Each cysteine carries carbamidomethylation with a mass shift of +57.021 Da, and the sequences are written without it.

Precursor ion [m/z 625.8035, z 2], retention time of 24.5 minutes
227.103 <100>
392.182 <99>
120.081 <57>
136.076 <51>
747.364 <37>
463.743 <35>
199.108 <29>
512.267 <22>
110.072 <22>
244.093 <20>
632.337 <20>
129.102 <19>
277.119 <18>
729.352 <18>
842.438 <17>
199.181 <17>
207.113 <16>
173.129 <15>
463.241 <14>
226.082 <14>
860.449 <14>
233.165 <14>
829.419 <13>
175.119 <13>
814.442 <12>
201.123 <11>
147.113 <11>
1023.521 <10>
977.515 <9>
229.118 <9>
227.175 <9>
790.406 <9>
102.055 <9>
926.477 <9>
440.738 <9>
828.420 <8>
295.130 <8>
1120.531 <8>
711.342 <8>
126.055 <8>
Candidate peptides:
- ENFIDTEINR, probability 0.99
Chemical formula: C53H83N15O20
Theoretical neutral mass: 1249.5939 Da
Precursor mass error: -1.1 ppm
Matched intensity: 26%
Bonds covered: 5 of 9
Observed mass: 1249.592 Da
Specificity: one end was not made by the enzyme
Fragment ions: [(102.06, "a1"), (120.08, "Imm-F"), (175.12, "y1"), (226.08, "b2-H2O"), (244.09, "b2"), (632.34, "y5"), (729.35, "y6-H2O"), (747.36, "y6"), (842.44, "y7-H2O"), (860.45, "y7")]

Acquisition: Species sampled: Saccharomyces cerevisiae. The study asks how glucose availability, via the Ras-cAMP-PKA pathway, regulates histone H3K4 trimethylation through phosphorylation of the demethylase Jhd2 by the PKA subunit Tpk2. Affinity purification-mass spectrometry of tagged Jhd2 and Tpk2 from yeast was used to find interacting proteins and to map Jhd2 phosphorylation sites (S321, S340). Conditions of this sample: material: affinity-purified protein complexes from cell lysate; medium: YPD rich medium; time: grown to OD600 1.0; extract: anti-FLAG or IgG bead affinity purification, on-bead trypsin digest. The sample was digested using trypsin. MS instrument: Q Exactive HF | fragmentation: HCD.